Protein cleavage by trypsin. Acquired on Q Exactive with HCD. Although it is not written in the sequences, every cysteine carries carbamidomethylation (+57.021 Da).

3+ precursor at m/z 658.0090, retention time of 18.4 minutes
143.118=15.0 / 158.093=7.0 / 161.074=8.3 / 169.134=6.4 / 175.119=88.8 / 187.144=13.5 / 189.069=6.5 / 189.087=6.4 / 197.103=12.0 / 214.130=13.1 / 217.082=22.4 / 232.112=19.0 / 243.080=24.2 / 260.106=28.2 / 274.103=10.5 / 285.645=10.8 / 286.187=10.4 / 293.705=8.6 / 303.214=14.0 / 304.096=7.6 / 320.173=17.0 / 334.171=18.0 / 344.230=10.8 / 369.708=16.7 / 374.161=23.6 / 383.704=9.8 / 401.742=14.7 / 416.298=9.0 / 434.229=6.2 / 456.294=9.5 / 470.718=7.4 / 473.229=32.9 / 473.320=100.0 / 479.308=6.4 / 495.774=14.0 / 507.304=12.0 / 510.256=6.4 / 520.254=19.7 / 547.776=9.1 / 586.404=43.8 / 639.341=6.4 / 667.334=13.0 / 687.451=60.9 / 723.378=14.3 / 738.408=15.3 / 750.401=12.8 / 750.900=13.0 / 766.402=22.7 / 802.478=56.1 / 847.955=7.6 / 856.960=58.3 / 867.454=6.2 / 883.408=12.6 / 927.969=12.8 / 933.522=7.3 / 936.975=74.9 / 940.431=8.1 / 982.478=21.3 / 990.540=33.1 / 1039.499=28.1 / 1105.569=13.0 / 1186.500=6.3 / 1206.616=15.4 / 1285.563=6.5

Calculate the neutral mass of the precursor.
Neutral mass = 3 × (m/z − 1.00728) = 1971.005 Da.

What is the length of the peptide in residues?
Its length is 18 residues.

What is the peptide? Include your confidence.
VCGRPPVTDGMDTLGLKR
Assignment confidence: confident, 99%

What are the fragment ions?
158.093 (y1-NH3), 161.074 (internal GM-CO), 175.119 (y1), 189.069 (internal GM), 189.087 (internal TD-CO), 214.130 (internal GR), 217.082 (internal TD), 232.112 (a2), 260.106 (b2), 274.103 (internal TDG), 285.645 (b5++), 286.187 (y2-NH3), 293.705 (y5++), 303.214 (y2), 304.096 (internal DGM), 334.171 (b6++), 344.230 (y6++), 374.161 (internal CGR), 383.704 (b7++), 401.742 (y7++), 416.298 (y3), 434.229 (b8++), 456.294 (y4-NH3), 473.229 (b4), 473.320 (y4), 495.774 (y9++), 510.256 (internal PPVTD), 520.254 (b10++), 586.404 (y5), 639.341 (a6), 667.334 (b6), 687.451 (y6), 738.408 (a7), 750.401 (y14++), 750.900 (y14++ 13C), 766.402 (b7), 802.478 (y7), 847.955 (y16-H2O++), 856.960 (y16++), 867.454 (b8), 927.969 (y17-H2O++), 933.522 (y8), 936.975 (y17++), 982.478 (b9), 990.540 (y9), 1039.499 (b10), 1105.569 (y10), 1206.616 (y11), 1285.563 (b12)

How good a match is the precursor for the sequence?
The calculated m/z equals 658.0083; accordingly, the error equals +1.1 ppm.